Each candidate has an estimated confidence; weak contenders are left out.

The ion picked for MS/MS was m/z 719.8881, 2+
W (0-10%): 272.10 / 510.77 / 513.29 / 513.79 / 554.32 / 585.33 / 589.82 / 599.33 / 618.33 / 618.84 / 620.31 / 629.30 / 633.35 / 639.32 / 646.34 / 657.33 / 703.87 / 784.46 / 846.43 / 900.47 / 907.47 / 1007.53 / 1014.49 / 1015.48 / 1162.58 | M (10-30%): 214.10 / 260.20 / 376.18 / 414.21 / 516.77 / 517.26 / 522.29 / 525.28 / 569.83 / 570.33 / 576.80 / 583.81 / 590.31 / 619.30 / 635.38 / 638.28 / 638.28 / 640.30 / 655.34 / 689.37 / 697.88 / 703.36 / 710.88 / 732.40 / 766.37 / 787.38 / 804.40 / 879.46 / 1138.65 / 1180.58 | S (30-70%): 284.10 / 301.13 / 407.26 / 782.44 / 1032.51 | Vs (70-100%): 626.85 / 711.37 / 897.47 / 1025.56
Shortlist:
* WNIKDFIDFIK (confidence 0.99)
Monoisotopic mass: 1437.7656 Da
Matched intensity: 72%
Bond coverage: 9 of 10
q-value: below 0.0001
Precursor neutral mass: 1437.762 Da
Assignments:
260.20	y2
284.10	b2-NH3
301.13	b2
376.18	DFI internal
407.26	y3
414.21	b3
513.29	y8++
516.77	b8++
522.29	y4
525.28	b4-NH3
569.83	y9++
570.33	y9++ 13C
618.33	y10-NH3++
626.85	y10++
635.38	y5
639.32	b5-H2O
640.30	b5-NH3
657.33	b5
710.88	precursor-H2O++
711.37	precursor-NH3++
782.44	y6
787.38	b6-NH3
804.40	b6
879.46	y7-H2O
897.47	y7
900.47	b7-NH3
1014.49	b8-H2O
1015.48	b8-NH3
1025.56	y8
1032.51	b8
1138.65	y9

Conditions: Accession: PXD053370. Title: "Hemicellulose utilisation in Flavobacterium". The biological source of the sample is Flavobacterium sp. F52. Sample details: strain: DSM2064 (UW101); material: whole cells; medium: minimal A medium with glucose. The digesting enzyme was trypsin. The mass spectrometer was Orbitrap Fusion.